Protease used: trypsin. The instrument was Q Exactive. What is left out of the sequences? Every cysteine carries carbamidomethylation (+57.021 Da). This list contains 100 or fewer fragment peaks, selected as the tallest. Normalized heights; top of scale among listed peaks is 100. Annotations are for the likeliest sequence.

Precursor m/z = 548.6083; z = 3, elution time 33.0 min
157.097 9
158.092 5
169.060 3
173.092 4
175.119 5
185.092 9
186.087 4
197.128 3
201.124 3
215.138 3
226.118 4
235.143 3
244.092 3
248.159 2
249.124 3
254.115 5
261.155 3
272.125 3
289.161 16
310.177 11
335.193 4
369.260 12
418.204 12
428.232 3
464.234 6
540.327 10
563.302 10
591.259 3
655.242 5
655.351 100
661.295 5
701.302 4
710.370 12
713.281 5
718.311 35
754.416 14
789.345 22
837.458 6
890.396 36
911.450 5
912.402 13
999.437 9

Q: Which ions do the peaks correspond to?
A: 157.10 is VG internal | 158.09 is y1-NH3 | 173.09 is TA internal | 175.12 is y1 | 201.12 is VT internal | 244.09 is NE internal | 289.16 is y3 | 369.26 is b3 | 418.20 is y4 | 428.23 is b8++ | 540.33 is b5 | 655.35 is b6 | 661.30 is y6 | 718.31 is y7 | 754.42 is b7 | 789.35 is y8 | 837.46 is b8-H2O | 890.40 is y9

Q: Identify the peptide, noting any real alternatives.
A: RIVGNDVTAGNEEGGR, confident

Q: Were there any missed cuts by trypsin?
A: No cut occurred after R1, so the count is 1.